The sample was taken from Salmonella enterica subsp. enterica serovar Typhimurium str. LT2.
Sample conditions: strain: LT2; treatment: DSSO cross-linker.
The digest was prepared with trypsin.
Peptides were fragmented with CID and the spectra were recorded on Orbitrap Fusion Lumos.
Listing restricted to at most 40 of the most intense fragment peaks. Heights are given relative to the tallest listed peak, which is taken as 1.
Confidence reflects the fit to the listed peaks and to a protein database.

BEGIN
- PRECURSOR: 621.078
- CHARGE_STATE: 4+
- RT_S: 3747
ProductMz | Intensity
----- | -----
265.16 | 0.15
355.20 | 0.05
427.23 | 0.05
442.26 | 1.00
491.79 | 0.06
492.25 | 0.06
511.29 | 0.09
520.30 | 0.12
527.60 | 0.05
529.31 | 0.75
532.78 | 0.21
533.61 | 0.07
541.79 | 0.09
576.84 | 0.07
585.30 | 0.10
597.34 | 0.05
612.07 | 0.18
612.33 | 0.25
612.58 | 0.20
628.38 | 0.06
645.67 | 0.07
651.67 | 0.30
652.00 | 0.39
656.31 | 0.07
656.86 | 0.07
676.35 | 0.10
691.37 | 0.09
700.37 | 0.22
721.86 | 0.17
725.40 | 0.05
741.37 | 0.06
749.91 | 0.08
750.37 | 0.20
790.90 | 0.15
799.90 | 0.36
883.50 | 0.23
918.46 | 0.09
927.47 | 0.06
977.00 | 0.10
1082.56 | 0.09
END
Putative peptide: AAGVQGLQNGSVSC(+57.02)IGVPSAVPSGIR (90%)
Formula: C104H177N33O35S
Theoretical neutral mass: 2480.2806 Da
Intensity explained: 48%
Cleavages seen: 12 of 25
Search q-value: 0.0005
Observed mass: 2480.283 Da
Order not shown by the fragments: A1-Q5, G6-L7, N9-S11, P18-A20, P22-R26
Assigned peaks: 529.31 -> y5; 265.16 -> y5^2; 628.38 -> y6; 883.50 -> y9; 442.26 -> y9^2; 491.79 -> y10^2; 520.30 -> y11^2; 576.84 -> y12^2; 656.86 -> y13^2; 700.37 -> y14^2; 749.91 -> y15^2; 427.23 -> b5; 597.34 -> b7; 725.40 -> b8; 1082.56 -> b12; 691.37 -> y14-18^2; 355.20 -> int(VPSA)